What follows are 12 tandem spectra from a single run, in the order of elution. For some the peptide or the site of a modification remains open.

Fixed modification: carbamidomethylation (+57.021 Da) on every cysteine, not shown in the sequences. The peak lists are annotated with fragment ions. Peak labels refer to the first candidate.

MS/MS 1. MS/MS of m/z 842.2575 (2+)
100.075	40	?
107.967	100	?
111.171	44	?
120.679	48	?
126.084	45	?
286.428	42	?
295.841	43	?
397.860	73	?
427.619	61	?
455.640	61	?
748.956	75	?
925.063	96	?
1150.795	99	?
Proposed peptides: none found

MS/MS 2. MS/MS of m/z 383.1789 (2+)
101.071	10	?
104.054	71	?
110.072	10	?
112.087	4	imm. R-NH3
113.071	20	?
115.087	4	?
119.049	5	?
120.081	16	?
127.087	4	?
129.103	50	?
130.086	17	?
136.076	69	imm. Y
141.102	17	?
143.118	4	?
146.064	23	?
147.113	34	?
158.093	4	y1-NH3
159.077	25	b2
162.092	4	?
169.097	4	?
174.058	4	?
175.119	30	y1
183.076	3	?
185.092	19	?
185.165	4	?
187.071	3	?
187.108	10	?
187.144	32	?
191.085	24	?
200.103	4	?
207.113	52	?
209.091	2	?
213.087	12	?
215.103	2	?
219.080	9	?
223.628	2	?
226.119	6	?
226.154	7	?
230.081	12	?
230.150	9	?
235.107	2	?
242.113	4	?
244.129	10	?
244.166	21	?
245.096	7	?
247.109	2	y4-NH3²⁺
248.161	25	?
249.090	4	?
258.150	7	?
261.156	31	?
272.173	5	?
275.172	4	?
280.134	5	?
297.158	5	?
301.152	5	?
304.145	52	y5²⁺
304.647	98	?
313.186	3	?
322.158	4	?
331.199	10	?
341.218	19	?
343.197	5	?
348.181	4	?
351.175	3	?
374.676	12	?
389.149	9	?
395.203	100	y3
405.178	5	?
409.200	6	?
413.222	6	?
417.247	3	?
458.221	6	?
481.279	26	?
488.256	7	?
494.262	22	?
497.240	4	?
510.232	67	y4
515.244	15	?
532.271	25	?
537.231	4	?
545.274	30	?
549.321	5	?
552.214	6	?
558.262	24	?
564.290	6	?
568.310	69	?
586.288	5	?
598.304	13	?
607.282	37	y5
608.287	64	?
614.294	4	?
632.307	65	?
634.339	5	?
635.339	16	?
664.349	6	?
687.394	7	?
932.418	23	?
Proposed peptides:
1. GTPDGYR - low, 50%
Likely interfering peptide: KDVDGAYM(ox)TK, charge 3, m/z 381.85; its peaks: y1 147.113, b2 244.129, y2 248.161, b3 343.197, b5 515.244, y4 558.262, b6 586.288

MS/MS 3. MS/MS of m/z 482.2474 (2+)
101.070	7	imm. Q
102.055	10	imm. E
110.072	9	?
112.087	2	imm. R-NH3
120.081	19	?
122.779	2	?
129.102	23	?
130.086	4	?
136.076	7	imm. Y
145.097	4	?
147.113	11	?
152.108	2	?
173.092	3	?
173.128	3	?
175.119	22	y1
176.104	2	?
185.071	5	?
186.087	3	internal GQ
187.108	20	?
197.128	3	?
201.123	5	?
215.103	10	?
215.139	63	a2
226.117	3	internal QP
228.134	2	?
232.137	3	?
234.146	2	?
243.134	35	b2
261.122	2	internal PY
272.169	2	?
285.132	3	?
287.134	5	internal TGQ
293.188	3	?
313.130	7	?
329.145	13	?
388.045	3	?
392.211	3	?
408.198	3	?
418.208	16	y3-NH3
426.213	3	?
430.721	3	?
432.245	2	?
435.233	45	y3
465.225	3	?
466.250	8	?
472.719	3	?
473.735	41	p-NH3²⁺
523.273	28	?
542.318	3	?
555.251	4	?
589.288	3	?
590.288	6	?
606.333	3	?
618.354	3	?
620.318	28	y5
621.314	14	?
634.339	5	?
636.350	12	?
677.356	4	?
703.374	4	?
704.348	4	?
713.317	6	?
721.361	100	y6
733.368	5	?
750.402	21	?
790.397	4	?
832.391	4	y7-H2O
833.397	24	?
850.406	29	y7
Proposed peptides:
1. LETGQPYR - moderate, 80%

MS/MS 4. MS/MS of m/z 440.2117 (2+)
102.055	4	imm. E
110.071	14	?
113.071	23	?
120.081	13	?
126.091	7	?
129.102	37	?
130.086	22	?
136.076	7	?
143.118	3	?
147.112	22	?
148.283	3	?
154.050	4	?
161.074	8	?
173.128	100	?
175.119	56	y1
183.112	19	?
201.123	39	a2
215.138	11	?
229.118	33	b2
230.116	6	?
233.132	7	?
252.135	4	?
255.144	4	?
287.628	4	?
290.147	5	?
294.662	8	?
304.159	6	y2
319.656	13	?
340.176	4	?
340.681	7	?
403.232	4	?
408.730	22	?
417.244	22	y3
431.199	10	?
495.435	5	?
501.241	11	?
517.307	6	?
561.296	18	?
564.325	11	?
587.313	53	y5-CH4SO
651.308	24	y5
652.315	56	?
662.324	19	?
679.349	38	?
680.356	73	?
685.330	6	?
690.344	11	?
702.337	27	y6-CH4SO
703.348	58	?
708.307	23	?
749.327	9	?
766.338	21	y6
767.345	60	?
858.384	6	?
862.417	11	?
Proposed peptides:
1. LDSM(ox)LER - moderate, 65%

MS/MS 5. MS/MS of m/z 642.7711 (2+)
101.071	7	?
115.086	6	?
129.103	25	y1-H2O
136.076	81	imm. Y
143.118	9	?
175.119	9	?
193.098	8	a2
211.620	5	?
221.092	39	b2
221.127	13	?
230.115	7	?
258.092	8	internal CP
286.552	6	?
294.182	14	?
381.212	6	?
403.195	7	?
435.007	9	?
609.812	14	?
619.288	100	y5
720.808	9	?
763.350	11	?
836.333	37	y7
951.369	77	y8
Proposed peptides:
1. YGIDGCPCTNK - high, 90%
Modifications: only the fixed ones | Formula: C52H81N15O19S2 | Explained intensity: 74%

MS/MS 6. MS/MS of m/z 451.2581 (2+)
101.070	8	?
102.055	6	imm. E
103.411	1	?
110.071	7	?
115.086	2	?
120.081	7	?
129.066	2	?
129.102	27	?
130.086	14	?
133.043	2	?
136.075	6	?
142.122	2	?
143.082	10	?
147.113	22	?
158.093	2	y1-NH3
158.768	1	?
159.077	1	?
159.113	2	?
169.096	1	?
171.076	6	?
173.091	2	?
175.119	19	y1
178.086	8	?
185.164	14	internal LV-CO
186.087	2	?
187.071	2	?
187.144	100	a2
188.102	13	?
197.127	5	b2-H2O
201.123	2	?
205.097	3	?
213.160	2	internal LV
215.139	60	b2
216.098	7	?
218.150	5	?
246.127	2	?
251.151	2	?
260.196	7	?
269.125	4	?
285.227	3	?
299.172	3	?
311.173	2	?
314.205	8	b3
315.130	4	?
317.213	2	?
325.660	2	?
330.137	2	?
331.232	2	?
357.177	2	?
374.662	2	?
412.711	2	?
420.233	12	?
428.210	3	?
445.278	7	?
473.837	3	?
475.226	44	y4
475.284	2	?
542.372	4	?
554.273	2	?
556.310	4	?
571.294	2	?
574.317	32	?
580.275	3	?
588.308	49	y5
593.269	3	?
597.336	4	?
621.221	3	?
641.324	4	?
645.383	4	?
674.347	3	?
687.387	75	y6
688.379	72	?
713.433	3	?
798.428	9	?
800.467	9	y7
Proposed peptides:
1. TLVIGNER - high, 85%
Modifications: none | Formula: C38H68N12O13 | Explained intensity: 50%

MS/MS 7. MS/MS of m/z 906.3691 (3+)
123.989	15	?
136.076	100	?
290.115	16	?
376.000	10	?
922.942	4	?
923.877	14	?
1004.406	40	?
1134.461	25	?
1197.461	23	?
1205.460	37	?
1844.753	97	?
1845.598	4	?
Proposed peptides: unidentified

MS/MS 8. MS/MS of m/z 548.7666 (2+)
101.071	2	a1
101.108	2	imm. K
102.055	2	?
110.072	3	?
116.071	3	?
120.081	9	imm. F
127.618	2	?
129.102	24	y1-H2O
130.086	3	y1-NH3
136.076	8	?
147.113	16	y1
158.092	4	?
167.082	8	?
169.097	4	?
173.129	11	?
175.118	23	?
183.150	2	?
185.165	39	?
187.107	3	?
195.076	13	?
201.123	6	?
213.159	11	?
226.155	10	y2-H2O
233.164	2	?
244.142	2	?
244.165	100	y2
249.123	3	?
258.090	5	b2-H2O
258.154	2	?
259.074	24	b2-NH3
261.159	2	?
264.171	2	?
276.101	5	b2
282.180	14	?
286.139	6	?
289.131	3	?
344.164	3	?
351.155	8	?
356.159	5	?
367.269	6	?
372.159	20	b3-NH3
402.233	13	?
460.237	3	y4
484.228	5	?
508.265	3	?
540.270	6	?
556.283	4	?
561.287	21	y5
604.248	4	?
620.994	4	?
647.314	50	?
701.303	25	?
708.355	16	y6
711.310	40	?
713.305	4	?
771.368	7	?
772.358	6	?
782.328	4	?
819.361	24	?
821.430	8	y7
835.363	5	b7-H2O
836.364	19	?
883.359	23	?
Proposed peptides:
1. QM(ox)LFTTDPK - high, 90%
Modifications: oxidation on M2 | Formula: C48H77N11O16S | Explained intensity: 38%

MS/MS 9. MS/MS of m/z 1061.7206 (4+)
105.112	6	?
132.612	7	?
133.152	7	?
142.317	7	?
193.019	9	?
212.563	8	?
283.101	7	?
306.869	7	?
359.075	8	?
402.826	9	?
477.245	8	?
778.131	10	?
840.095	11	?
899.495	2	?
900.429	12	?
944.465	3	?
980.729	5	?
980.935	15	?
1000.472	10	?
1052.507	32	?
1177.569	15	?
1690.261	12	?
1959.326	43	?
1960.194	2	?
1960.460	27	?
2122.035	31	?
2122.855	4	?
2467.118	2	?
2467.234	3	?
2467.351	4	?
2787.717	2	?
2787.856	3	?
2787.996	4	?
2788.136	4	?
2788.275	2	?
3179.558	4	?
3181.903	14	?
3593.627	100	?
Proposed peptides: not identified

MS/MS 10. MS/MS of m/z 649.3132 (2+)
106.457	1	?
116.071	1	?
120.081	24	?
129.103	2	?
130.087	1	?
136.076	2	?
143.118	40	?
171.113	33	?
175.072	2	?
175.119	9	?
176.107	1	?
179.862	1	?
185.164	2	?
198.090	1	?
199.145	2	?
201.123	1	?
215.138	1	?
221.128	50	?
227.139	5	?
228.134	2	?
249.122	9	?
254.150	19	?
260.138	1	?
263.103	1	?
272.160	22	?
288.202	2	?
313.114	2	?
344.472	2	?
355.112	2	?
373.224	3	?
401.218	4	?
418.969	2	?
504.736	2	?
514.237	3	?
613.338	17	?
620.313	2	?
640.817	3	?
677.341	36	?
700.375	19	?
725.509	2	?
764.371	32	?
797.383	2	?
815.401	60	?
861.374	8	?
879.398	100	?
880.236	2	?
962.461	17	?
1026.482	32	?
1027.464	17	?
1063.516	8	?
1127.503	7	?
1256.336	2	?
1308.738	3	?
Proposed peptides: unidentified

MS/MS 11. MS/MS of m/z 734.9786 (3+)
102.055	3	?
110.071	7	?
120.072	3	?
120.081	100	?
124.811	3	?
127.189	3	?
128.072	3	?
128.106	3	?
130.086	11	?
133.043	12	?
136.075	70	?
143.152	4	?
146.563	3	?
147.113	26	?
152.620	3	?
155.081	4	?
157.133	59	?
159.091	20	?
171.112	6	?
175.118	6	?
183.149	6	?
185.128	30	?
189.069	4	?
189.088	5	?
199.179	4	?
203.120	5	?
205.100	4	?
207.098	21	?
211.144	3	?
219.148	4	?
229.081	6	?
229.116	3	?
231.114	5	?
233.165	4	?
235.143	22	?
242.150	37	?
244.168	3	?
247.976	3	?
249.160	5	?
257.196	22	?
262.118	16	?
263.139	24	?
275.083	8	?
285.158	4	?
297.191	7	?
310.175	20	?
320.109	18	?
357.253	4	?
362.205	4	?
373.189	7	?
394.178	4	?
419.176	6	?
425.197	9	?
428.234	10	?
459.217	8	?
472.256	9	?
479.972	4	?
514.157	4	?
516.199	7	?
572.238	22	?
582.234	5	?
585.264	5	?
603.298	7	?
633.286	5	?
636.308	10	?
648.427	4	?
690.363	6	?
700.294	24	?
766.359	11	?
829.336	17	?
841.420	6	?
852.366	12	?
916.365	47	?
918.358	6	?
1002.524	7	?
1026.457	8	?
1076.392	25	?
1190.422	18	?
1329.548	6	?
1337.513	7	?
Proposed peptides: no confident match

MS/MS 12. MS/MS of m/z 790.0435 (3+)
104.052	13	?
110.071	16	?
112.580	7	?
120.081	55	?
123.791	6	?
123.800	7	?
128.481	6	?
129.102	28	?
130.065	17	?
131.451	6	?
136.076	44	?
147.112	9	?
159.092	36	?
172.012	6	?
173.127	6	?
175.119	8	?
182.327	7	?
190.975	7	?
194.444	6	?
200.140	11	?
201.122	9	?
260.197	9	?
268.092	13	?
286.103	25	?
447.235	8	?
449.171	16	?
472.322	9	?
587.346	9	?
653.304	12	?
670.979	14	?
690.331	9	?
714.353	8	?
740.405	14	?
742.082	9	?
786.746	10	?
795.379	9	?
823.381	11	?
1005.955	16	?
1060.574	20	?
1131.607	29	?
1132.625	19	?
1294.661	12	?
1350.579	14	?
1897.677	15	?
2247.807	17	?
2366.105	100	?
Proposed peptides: unassigned

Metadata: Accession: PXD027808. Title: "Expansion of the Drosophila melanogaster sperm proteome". The sample analysed here came from Drosophila melanogaster. Experimental condition: strain: w1118; material: sperm from seminal vesicles; time: 7 days old; medium: cornmeal medium. Digestion enzyme: trypsin. The instrument was Q Exactive.